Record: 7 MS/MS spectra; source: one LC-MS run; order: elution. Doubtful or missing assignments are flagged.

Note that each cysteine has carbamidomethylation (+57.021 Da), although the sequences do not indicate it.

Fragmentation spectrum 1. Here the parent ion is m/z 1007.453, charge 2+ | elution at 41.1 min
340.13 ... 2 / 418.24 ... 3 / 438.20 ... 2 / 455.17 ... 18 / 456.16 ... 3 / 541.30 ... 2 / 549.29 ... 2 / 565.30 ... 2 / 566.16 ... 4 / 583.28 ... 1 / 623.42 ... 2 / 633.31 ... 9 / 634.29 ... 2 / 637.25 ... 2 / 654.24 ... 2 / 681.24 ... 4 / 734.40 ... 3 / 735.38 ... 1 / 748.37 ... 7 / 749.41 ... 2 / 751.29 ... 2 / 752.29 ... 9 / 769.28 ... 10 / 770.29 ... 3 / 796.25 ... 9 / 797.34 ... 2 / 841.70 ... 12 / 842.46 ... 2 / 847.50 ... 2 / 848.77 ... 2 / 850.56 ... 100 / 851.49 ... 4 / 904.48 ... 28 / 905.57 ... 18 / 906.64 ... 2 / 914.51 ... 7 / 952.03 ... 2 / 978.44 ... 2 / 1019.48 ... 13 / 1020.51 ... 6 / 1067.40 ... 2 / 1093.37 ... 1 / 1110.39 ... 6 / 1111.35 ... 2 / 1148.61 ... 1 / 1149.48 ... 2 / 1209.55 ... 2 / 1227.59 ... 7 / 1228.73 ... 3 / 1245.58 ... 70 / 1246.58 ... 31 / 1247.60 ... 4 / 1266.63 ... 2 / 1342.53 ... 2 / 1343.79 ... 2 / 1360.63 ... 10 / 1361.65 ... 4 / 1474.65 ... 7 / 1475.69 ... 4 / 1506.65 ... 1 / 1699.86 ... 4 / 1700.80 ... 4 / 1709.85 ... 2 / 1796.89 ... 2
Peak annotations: 850.56 y16 2+, 1245.58 y12, 1246.58 y12 isotope, 904.48 y9, 905.57 y9 isotope, 1019.48 y10, 1360.63 y13, 769.28 b7, 633.31 y6, 752.29 b7-NH3, 1227.59 y12-H2O, 1474.65 y14, 748.37 y7, 914.51 y17 2+, 1110.39 b10, 1020.51 y10 isotope, 1475.69 y14 isotope, 1361.65 y13 isotope, 1699.86 y16, 1700.80 y16 isotope, 770.29 b7 isotope, 418.24 y4, 1228.73 y12-H2O isotope, 978.44 b9-NH3, 634.29 y6 isotope, 1266.63 b12, 623.42 y12 2+, 751.29 b7-H2O, 654.24 b6, 749.41 y7 isotope, 1111.35 b10 isotope, 847.50 y8, 1149.48 b11-H2O, 637.25 b6-NH3, 1093.37 b10-NH3
Top hit: GEQPQNDPEN[Deamidated]GVDSQLSAK
Reliability: confident
Calculated monoisotopic mass: 2012.8923 Da; Share of listed intensity explained: 80%; Species: Mesomycoplasma hyopneumoniae; Order taken from the database: G1-E2, P4-Q5, P8-E9, S14-Q15, L16-K19

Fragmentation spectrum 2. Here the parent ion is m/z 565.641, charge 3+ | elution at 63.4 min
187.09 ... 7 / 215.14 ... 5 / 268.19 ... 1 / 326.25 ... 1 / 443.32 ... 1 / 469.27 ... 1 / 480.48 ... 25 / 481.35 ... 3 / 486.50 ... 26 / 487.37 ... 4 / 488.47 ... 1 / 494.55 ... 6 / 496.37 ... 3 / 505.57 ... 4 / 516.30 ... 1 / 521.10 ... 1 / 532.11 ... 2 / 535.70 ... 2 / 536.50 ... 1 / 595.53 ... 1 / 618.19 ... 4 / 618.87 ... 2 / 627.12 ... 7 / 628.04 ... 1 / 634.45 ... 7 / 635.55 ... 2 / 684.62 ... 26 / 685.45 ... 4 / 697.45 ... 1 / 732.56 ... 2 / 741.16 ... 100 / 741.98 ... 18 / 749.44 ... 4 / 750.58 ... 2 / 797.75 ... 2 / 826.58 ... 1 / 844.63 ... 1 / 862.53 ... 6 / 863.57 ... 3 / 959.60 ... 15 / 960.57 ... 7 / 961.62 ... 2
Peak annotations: 741.16 y14 2+, 684.62 y13 2+, 627.12 y12 2+, 187.09 a2, 494.55 y14 3+, 215.14 b2, 505.57 y10 2+, 496.37 y10-H2O 2+
Top hit: TLLDQN[Deamidated]GGGHIQIISK
Reliability: likely
Not ruled out: TLLDQNGGGHIQ[Deamidated]IISK (unlikely)
The fragments leave the site open.
Species: Mesomycoplasma hyopneumoniae

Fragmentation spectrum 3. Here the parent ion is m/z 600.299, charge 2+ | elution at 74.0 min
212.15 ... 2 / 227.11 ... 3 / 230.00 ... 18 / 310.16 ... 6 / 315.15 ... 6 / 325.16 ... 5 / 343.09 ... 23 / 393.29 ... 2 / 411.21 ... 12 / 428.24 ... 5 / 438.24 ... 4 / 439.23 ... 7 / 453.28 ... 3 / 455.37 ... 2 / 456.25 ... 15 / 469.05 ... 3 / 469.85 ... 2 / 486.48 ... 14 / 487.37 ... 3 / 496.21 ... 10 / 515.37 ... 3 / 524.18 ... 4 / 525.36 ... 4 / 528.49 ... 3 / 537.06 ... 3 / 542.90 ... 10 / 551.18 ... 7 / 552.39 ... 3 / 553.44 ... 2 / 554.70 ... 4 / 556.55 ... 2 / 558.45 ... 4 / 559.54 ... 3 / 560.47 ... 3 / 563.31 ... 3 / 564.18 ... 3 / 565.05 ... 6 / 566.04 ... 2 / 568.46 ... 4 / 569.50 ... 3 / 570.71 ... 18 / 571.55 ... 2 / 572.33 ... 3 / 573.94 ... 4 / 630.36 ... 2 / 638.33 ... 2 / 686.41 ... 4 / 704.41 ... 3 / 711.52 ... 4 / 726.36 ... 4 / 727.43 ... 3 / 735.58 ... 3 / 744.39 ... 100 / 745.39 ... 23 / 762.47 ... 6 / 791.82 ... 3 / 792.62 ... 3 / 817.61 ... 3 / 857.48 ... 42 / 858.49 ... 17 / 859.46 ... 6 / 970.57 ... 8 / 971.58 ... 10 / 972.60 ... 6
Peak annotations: 744.39 y6, 857.48 y7, 343.09 b3, 745.39 y6 isotope, 230.00 b2, 858.49 y7 isotope, 456.25 b4, 496.21 y4, 542.90 y9 2+, 970.57 y8, 315.15 a3, 310.16 y2, 428.24 a4, 325.16 b3-H2O, 438.24 b4-H2O, 686.41 b6-H2O, 726.36 y6-H2O, 704.41 b6, 212.15 b2-H2O
Top hit: N[Deamidated]NLIFTGEYK
Reliability: probable
Not ruled out: NN[Deamidated]LIFTGEYK (unlikely)
The fragments leave the site open.
Calculated monoisotopic mass: 1198.5870 Da; Share of listed intensity explained: 61%; Species: Mesomycoplasma hyopneumoniae; Order taken from the database: F5-T6, G7-E8, Y9-K10

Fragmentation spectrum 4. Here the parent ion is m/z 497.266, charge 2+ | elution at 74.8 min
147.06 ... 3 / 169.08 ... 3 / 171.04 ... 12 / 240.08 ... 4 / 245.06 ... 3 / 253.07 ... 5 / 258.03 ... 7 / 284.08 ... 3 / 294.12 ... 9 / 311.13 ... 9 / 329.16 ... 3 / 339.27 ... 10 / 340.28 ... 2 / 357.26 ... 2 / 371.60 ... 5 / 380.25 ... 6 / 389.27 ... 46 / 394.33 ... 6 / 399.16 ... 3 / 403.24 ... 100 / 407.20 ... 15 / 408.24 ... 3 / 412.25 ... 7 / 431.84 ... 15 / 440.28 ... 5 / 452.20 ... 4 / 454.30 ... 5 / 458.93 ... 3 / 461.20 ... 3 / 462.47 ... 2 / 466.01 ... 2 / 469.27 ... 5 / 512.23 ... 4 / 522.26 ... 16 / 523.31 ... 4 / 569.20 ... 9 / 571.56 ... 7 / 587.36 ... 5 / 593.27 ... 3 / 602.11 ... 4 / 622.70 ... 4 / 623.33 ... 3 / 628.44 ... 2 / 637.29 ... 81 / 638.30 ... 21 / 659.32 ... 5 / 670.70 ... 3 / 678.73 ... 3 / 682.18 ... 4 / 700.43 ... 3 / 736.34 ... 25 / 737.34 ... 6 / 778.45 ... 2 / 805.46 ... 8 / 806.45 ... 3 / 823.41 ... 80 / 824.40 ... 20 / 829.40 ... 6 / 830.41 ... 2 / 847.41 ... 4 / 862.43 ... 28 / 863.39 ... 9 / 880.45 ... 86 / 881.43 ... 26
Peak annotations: 403.24 y7-H2O 2+, 880.45 y8, 637.29 y5, 823.41 y7, 389.27 y3-H2O, 862.43 y8-H2O, 881.43 y8 isotope, 736.34 y6, 638.30 y5 isotope, 824.40 y7 isotope, 522.26 y4, 431.84 y8-H2O 2+, 407.20 y3, 171.04 b2, 339.27 b4-H2O, 569.20 b6-H2O, 294.12 y2, 805.46 y7-H2O, 258.03 b3, 737.34 y6 isotope, 829.40 b8-H2O, 587.36 b6, 523.31 y4 isotope, 240.08 b3-H2O, 847.41 b8, 329.16 a4, 408.24 y3 isotope, 700.43 b7, 147.06 y1, 830.41 b8-H2O isotope, 357.26 b4
Top hit: IGSVDDLFK
Reliability: confident
Calculated monoisotopic mass: 992.5179 Da; Share of listed intensity explained: 83%; Order taken from the database: none

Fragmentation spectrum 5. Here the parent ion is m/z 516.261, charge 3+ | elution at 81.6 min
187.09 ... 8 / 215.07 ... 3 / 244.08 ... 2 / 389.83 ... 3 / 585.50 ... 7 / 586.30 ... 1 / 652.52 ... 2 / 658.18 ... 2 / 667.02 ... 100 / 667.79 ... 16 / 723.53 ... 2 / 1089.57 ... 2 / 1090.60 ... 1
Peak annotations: 667.02 y10 2+, 187.09 a2, 585.50 y9 2+, 215.07 b2, 389.83 y6 2+, 244.08 y2, 723.53 y11 2+
Top hit: TLYYLDFHHLPQ
Reliability: probable
Calculated monoisotopic mass: 1545.7616 Da; Share of listed intensity explained: 83%; Species: Mesomycoplasma hyopneumoniae; Order taken from the database: Y4-D6, F7-L10, P11-Q12

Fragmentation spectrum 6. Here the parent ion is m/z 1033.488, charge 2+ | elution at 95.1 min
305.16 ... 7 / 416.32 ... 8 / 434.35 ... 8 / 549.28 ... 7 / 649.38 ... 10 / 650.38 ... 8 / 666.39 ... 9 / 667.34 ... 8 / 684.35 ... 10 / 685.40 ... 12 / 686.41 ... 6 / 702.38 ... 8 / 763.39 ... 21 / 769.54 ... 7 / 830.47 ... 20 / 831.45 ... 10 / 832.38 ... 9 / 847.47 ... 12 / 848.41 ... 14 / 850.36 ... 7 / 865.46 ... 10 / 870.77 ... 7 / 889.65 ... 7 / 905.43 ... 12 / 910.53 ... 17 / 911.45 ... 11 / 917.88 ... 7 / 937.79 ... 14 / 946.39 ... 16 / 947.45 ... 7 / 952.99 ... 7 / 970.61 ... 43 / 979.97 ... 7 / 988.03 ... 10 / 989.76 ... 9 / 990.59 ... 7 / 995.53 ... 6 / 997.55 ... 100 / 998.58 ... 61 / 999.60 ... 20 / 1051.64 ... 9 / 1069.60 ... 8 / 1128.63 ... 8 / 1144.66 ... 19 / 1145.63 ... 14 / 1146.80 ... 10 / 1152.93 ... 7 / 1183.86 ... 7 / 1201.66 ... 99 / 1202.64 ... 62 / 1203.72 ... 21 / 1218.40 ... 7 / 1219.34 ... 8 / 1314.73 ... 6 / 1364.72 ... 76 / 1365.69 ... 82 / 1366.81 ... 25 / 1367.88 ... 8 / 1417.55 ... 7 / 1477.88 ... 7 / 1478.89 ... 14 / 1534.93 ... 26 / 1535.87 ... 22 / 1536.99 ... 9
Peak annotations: 997.55 y8, 1201.66 y10, 1365.69 y11 isotope, 1364.72 y11, 1202.64 y10 isotope, 998.58 y8 isotope, 1534.93 y13, 1535.87 y13 isotope, 763.39 y6, 1144.66 y9, 910.53 y7, 848.41 b8-NH3, 1145.63 y9 isotope, 685.40 b7-NH3, 847.47 b8-H2O, 905.43 b9-NH3, 911.45 y7 isotope, 649.38 y5, 684.35 b7-H2O, 865.46 b8, 702.38 b7, 1069.60 b10, 1128.63 a11, 1417.55 b13, 1477.88 y12, 889.65 y15 2+, 686.41 b7-NH3 isotope
Top hit: SSNN[Deamidated]QGIYGFSFNNQFLK
Reliability: possible
Not ruled out: SSNNQ[Deamidated]GIYGFSFNNQFLK (unlikely); SSN[Deamidated]NQGIYGFSFNNQFLK (unlikely)
The fragments leave the site open.
Species: Mesomycoplasma hyopneumoniae

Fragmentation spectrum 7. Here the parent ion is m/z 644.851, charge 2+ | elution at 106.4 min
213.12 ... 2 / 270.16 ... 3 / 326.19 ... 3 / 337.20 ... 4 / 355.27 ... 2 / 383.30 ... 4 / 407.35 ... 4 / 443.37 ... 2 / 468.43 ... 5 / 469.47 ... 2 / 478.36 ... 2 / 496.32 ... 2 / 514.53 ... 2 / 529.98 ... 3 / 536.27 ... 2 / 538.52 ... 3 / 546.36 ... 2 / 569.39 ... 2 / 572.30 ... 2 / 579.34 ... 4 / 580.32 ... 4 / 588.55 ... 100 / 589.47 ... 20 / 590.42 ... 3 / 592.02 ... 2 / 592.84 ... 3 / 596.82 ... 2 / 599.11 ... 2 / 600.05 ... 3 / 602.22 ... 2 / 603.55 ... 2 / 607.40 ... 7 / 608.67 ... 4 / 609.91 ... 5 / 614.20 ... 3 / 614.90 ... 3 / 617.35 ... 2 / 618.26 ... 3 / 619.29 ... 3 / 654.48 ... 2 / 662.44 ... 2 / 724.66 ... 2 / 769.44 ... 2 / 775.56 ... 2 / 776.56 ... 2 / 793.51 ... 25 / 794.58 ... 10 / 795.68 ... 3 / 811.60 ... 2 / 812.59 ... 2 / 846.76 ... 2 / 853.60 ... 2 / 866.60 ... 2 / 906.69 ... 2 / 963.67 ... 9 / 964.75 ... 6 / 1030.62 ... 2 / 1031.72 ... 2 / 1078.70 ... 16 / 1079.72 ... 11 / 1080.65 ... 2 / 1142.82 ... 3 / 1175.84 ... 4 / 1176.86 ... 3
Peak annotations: 588.55 y10 2+, 793.51 y6, 1078.70 y9, 1079.72 y9 isotope, 794.58 y6 isotope, 963.67 y8, 607.40 y5, 964.75 y8 isotope, 468.43 a5, 407.35 y3, 383.30 b4, 1175.84 y10, 1142.82 b10, 326.19 b3, 1176.86 y10 isotope, 355.27 a4, 478.36 b5-H2O
Top hit: LPN[Deamidated]GIWAEFLK
Reliability: confident
Calculated monoisotopic mass: 1287.6863 Da; Share of listed intensity explained: 62%; Species: Mesomycoplasma hyopneumoniae; Order taken from the database: A7-E8, F9-L10

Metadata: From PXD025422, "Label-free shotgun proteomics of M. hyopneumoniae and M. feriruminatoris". The study covers Mesomycoplasma hyopneumoniae 232 and Mycoplasma feriruminatoris. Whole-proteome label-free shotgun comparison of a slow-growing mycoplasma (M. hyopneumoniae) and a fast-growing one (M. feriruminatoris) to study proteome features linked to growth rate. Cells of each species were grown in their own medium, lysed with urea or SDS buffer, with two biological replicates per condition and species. Experimental condition: strain: 232; material: cells; medium: Hayflick medium without glucose with 0.5% sodium pyruvate; time: 48 h growth. Enzyme: trypsin. Measured on LTQ Orbitrap Velos (CID). The fragment scans are low resolution (about ±0.5 m/z).